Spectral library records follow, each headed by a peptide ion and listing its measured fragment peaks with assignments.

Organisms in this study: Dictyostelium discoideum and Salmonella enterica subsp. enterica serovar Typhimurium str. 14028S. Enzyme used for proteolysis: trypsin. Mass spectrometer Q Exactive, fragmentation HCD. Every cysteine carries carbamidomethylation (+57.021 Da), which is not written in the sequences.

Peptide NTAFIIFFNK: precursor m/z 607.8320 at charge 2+
(216.097 100) (b2)
(261.157 53) (y2)
(120.080 53) (Imm-F)
(555.292 51) (y4)
(188.102 46) (a2)
(668.373 40) (y5)
(408.223 37) (y3)
(129.102 34) (y1-18)
(136.075 31)
(239.094 29)
(287.134 28) (b3)
(269.123 27) (b3-18)
(928.522 26) (y7)
(198.086 24) (b2-18)
(171.075 23)
(143.081 23)
(225.042 23)
(781.459 23) (y6)
(332.195 19) (internal AFI)
(374.243 17) (internal FII)
(199.071 15) (b2-17)
(147.112 14) (y1)
(999.553 13) (y8)
(233.163 13)
(221.083 12)
(199.179 11) (internal II-28)
(244.129 11) (y2-17)
(167.055 11)
(130.086 11) (y1-17)
(241.129 10)
(299.060 10)
(295.142 10) (internal FF)
(416.191 9) (b4-18)
(143.117 6)
(270.107 6) (b3-17)
(129.065 6)
(226.118 5)
(227.174 5) (internal II)
(191.117 5) (internal AF-28)
(243.108 5)
(251.101 5)
(782.451 5)
(145.096 5)
(262.118 5) (internal FN)
(219.112 5) (internal AF)
(159.090 4)
(561.213 4)
(149.045 4)
(458.309 4)
(295.103 4)
(912.510 4)
(479.263 4)
(417.176 4) (b4-17)
(702.366 4)
(171.112 4)
(600.519 3)
(210.087 3)
(861.430 3)
(175.120 3)
(181.060 3)
(111.055 3)
(267.148 3) (internal FF-28)
(529.274 3) (b5-18)
(218.626 3)
Estimated probability: 99%